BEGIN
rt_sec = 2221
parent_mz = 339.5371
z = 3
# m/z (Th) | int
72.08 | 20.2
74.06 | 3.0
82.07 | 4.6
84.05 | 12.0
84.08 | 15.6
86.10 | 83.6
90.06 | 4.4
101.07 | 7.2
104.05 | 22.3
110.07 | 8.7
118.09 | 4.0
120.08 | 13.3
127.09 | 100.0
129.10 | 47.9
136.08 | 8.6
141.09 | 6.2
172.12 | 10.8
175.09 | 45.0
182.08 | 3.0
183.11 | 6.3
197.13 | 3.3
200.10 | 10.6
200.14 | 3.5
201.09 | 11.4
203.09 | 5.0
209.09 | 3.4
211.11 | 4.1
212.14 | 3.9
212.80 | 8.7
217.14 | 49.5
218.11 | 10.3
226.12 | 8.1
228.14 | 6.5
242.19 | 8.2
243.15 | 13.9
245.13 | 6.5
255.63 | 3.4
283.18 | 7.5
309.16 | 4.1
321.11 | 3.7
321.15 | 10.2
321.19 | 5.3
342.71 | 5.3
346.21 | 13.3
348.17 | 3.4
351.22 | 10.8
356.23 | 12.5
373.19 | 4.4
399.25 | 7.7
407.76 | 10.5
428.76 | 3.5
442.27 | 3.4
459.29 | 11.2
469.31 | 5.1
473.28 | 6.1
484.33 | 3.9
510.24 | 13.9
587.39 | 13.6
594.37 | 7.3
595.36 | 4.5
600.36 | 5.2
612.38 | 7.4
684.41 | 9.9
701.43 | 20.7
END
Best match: AMINKLKQA
Posterior probability: 99%
Modifications: none; Chemical formula: C44H81N13O12S; Intensity explained: 45%; Bond coverage: 8 of 8; From protein: Cullin-2 (CUL2, Q13617); Position in protein: 456-464; Taxon: Homo sapiens; Residues whose order the peaks leave open: none
Explained peaks:
86.10: L/I immonium
175.09: a2
104.05: M immonium
701.43: y6
84.08: K-NH3 immonium
587.39: y5
346.21: y3
356.23: internal-INK
84.05: Q-NH3 immonium
201.09: y2-NH3
459.29: y4
351.22: y6 2+
200.10: y2-H2O
407.76: y7 2+
218.11: y2
684.41: y6-NH3
399.25: y7-NH3 2+
101.07: Q immonium
473.28: y8 2+
342.71: y6-NH3 2+
469.31: internal-INKL
203.09: b2
90.06: y1
484.33: internal-NKLK
442.27: y4-NH3

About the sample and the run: The sample was sourced from Homo sapiens. Recorded for this sample: extract: MHC class I immunoprecipitated peptides. These are peptides measured without any protease digest. MS instrument: orbitrap.